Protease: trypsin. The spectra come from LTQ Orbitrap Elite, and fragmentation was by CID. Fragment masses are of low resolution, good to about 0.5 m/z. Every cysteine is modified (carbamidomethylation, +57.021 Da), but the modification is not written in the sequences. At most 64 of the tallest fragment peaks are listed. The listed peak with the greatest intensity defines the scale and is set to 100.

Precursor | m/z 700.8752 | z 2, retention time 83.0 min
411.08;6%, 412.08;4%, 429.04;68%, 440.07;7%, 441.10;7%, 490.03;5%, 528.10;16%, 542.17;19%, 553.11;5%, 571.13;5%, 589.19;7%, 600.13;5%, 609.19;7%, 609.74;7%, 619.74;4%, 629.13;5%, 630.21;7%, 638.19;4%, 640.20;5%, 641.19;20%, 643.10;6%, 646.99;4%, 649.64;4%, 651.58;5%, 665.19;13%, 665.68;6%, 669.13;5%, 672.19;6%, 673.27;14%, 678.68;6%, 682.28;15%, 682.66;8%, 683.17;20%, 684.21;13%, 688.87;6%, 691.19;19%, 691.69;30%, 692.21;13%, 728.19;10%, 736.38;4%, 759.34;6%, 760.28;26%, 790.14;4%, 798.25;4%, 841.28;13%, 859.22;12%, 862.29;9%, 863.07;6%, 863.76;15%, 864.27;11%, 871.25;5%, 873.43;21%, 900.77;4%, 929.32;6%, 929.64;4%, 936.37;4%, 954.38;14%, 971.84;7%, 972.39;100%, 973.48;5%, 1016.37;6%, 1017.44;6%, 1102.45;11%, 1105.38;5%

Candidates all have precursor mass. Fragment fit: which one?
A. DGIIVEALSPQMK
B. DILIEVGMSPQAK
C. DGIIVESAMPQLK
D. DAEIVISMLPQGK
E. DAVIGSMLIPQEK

Candidate D, DAEIVISMLPQGK. Match counts for b and y ions: 1 for A, 3 for B, 1 for C, 11 for D and 2 for E.

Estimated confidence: 0.99
Fragment assignments:
  429.04 b(4) or y(4)
  528.10 b(5)
  542.17 y(5)
  641.19 b(6)
  673.27 y(6)
  691.69 precursor-H2O²⁺
  728.19 b(7)
  760.28 y(7)
  841.28 b(8)-H2O
  859.22 b(8)
  873.43 y(8)
  954.38 b(9)-H2O or y(9)-H2O
  972.39 y(9)
  973.48 y(9) M+1